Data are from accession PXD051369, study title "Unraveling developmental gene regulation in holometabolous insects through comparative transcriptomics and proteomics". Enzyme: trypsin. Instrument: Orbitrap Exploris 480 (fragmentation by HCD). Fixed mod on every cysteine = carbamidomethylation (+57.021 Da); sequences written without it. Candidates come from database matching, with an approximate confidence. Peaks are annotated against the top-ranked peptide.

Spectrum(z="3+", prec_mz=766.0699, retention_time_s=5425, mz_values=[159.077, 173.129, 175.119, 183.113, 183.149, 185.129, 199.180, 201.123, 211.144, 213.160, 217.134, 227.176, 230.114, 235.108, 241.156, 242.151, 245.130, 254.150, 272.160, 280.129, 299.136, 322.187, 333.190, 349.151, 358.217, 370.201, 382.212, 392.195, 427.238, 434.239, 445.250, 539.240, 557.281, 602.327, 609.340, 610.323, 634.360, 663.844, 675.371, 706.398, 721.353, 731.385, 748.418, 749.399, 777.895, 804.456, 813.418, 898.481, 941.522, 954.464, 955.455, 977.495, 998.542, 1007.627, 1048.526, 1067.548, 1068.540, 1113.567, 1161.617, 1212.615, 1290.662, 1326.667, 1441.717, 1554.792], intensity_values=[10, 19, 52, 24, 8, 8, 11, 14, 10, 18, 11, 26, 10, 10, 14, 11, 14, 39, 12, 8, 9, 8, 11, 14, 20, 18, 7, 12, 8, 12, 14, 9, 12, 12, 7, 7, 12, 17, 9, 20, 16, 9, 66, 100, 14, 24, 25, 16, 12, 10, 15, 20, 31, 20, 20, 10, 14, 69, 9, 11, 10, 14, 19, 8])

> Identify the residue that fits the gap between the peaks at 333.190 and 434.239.
For a gap of 101.049, the match is threonine (T), with residue mass 101.048.

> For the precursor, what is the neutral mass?
2295.188 Da, i.e. (m/z − 1.00728) × 3.

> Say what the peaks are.
y1 +R at 175.119, y3 +GT at 333.190, y4 +T at 434.239, y6 +SL at 634.360, y8 +GL at 804.456, y9 +H at 941.522, y10 +G at 998.542, y11 +N(deam) at 1113.567, y11^2 at 557.281, y12 +V at 1212.615, y13 +N at 1326.667, y13^2 at 663.844, y14 +D at 1441.717, y14^2 at 721.353, y15 +L at 1554.792, y15^2 at 777.895, y16^2 +A at 813.418, y18^2 +GL at 898.481, y20^2 +SA at 977.495, y22^2 +AA at 1048.526, b2 +LS at 201.123, b3 +A at 272.160, b2-H2O at 183.113, b3-H2O at 254.150, b12-NH3 at 1067.548, a2 at 173.129, int. SA at 159.077, int. LA at 185.129, int. SAA at 230.114, int. AGL at 242.151

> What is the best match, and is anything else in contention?
- LSAASAGLALDNVN(deam)GHGLSLTGTR (high)